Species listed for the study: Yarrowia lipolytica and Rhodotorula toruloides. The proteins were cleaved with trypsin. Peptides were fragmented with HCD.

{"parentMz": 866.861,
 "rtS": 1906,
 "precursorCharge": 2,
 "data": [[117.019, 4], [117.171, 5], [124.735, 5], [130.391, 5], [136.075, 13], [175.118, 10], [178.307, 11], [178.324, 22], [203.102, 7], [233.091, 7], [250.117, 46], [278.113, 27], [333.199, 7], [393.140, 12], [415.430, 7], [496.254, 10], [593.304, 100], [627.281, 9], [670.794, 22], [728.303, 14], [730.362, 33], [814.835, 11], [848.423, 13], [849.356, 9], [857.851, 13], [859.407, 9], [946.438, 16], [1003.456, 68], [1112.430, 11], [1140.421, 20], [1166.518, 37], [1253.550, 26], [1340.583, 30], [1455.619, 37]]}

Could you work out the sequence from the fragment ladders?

A precursor at m/z 866.861 with charge 2+ means a neutral mass of 1731.707 Da.

Beginning at water plus a proton (19.018), read the y ions from the C-terminus:
y1 175.118: +156.100 = R
y ion 496.254: +321.136 = a stretch that the mass alone does not identify
y ion 593.304: +97.050 = P
y ion 730.362: +137.058 = H
y ion 859.407: +129.045 = E
y ion 946.438: +87.031 = S
y ion 1003.456: +57.018 = G
y ion 1166.518: +163.062 = Y
y ion 1253.550: +87.032 = S
y ion 1340.583: +87.033 = S
y ion 1455.619: +115.036 = D
The gap from the last y ion to the whole peptide (MH+) is 277.10, which corresponds to tentatively N + Y, order unknown

b-ion ladder, read starting at the N-terminus, from a single proton (1.007):
b2 278.113: +277.106 = tentatively N + Y, order unknown
b3 393.140: +115.027 = D
b ion 1140.421: +747.281 = a stretch that the mass alone does not identify

Sequence with mass gaps: [277.106 Da]DSSYGSEHP[321.136 Da]R.

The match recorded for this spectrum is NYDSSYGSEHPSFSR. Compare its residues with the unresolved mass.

277.106 = NY (calculated 277.106)
321.136 = SFS (calculated 321.132)
Peptide mass: 1731.712 Da (calculated).

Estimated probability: 0.99
Peak labels: 175.118 is y1, 496.254 is y4, 593.304 is y5, 730.362 is y6, 859.407 is y7, 946.438 is y8, 1003.456 is y9, 1166.518 is y10, 1253.550 is y11, 627.281 is y11 2+, 1340.583 is y12, 670.794 is y12 2+, 1455.619 is y13, 728.303 is y13 2+, 278.113 is b2, 393.140 is b3, 1140.421 is b10, 250.117 is a2, 1112.430 is a10, 857.851 is prec-H2O 2+, 136.075 is imm Y